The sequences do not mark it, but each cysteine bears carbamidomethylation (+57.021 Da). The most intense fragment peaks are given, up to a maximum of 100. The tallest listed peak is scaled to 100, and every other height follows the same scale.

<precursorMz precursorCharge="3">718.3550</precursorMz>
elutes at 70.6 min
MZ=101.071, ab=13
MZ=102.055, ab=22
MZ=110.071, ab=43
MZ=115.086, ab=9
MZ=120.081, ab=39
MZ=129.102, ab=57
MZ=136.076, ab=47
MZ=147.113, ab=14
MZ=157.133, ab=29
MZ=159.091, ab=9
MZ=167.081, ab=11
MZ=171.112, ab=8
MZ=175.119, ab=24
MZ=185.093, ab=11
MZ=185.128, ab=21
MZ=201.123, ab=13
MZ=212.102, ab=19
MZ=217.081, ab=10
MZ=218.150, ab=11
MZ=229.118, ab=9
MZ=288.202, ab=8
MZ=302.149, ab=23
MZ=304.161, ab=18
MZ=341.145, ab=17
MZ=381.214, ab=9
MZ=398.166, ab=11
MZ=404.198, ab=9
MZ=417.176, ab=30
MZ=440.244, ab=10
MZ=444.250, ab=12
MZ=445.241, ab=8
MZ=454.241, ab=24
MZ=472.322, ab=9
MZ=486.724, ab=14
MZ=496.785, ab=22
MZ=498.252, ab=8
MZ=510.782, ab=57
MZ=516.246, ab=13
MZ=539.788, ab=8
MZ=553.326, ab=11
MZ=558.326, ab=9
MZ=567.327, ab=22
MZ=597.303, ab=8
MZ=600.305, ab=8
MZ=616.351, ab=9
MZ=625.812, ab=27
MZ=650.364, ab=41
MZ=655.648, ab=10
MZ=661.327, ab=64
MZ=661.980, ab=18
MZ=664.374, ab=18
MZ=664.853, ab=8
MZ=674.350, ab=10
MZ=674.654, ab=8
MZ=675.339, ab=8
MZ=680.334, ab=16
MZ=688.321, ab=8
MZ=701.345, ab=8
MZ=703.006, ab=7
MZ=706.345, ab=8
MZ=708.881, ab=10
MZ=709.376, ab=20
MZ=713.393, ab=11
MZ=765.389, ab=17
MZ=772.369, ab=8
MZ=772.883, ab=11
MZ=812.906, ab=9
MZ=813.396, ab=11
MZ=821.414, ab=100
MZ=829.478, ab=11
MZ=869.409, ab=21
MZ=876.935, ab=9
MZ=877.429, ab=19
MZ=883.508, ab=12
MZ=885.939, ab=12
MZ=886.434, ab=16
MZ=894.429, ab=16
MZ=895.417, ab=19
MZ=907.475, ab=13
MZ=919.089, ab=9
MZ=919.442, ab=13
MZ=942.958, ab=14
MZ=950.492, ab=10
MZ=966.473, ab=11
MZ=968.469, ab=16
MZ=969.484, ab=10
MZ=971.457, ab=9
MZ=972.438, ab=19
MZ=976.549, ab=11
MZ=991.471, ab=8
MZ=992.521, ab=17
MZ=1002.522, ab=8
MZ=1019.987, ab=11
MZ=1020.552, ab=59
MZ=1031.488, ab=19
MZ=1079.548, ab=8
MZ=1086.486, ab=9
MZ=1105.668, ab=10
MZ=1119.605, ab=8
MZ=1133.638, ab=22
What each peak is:
  175.119 y1
  650.364 y6
  765.389 y7
  894.429 y8
  1031.488 y9
  516.246 y9^2
  664.853 y12^2
  772.883 y14^2
  821.414 y15^2
  885.939 y16^2
  171.112 b2
  869.409 b16^2
  812.906 y15-NH3^2
  876.935 y16-H2O^2
  877.429 y16-NH3^2
  991.471 b10-H2O
  498.252 internal-PSELA
  102.055 Imm-E
  110.071 Imm-H
  136.076 Imm-Y
  886.434 y16^2 isotope
Call: IGPN(deam)EPSELAIHEN(deam)AYGLAR (confidence 0.45); else IGPNEPSELAIHEN(deam)AYGLAR selected as M+1 (confidence 0.40)
Observed mass: 2152.043 Da

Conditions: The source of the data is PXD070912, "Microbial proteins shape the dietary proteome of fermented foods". Recorded for this sample: material: tempeh; extract: SDS lysate, S-Trap tryptic peptides. Proteolysis was carried out with trypsin. Precursors were fragmented using HCD; instrument: Orbitrap Exploris 480.